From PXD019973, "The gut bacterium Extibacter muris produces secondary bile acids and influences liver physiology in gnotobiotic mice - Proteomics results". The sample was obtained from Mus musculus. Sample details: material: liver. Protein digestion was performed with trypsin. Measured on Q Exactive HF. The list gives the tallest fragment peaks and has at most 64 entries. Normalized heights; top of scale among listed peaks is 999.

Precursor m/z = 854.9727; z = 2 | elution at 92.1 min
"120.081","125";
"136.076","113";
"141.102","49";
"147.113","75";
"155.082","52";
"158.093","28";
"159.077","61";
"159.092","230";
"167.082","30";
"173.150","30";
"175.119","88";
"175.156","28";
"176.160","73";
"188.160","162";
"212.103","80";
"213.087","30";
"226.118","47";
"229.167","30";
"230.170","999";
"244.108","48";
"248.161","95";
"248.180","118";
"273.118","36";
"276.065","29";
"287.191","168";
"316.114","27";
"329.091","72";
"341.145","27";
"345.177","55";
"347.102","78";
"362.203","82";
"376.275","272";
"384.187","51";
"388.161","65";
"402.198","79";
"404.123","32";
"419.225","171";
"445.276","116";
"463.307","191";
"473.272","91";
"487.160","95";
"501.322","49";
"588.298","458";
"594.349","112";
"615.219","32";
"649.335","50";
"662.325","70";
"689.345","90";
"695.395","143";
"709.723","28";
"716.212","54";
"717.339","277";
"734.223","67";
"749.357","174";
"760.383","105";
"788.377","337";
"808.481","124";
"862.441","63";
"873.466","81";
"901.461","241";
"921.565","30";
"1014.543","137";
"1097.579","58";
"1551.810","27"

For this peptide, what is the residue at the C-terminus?
K (lysine).

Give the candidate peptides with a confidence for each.
(tmt)-GWDEALLTMSK(tmt) (near certain, 99%)

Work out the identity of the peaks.
159.092 is W immonium | 230.170 is intact tag | 287.191 is b1 | 316.114 is internal DEA | 376.275 is y1 | 445.276 is a2 | 463.307 is y2 | 473.272 is b2 | 588.298 is b3 | 594.349 is y3 | 689.345 is a4 | 695.395 is y4 | 717.339 is b4 | 760.383 is a5 | 788.377 is b5 | 808.481 is y5 | 873.466 is a6 | 901.461 is b6 | 921.565 is y6 | 1014.543 is b7 | 1097.579 is b8-H2O

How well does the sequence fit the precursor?
m/z calculated: 854.9708. Resulting error: +2.2 ppm.

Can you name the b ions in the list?
b1, b2, b3, b4, b5, b6 and b7.

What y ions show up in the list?
y1, y2, y3, y4, y5 and y6.